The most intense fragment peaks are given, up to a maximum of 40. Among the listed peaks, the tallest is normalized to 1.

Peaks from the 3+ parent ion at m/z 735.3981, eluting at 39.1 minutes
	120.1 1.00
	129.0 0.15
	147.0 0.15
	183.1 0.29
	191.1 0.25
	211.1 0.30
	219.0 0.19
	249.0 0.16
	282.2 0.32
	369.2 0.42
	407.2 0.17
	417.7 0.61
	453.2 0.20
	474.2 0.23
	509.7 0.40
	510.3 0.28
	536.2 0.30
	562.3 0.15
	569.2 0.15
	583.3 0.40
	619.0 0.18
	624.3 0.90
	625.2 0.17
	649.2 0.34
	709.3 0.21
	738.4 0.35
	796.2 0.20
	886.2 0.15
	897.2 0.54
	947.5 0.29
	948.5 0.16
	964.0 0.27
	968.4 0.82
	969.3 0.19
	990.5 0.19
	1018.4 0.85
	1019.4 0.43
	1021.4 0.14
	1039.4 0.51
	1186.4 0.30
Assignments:
  147.0 y1 +K
  407.2 y3 +ME
  536.2 y4 +E
  649.2 y5 +I
  796.2 y6 +F
  897.2 y7 +T
  968.4 y8 +A
  1039.4 y9 +A
  1186.4 y10 +F
  624.3 b6
  369.2 b7 2+ +L
  417.7 b8 2+ +P
  947.5 b9 +L
  474.2 b9 2+
  1018.4 b10 +A
  509.7 b10 2+
  583.3 b11 2+ +F
  619.0 b12 2+ +A
  1021.4 y9-H2O
  709.3 a7
  990.5 a10
  129.0 a1 or y1-H2O
  120.1 imm F
  625.2 b6 M+1
  948.5 b9 M+1
  969.3 y8 M+1
  1019.4 b10 M+1
Best hit: RAGPLELPLAFAATFIEMEK (prob. 99%)
Formula: C102H162N24O28S
Calculated mass: 2203.1711 Da
Precursor error: +0.6 ppm
Bond coverage: 13 of 19
From protein: Integrator complex subunit 8 (IntS8, A1ZAK1)
Protein positions: 710-729
Neutral mass: 2203.172 Da
Order not fixed by the main ion series: R1-E6, M18-E19

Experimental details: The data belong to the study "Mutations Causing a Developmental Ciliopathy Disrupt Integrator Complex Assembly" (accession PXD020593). The study's record names Drosophila melanogaster and Homo sapiens. Sample details: strain: S2. Peptides were produced with trypsin as the protease. Which instrument? Orbitrap Fusion. Expect fragment mass errors of up to 0.5 m/z.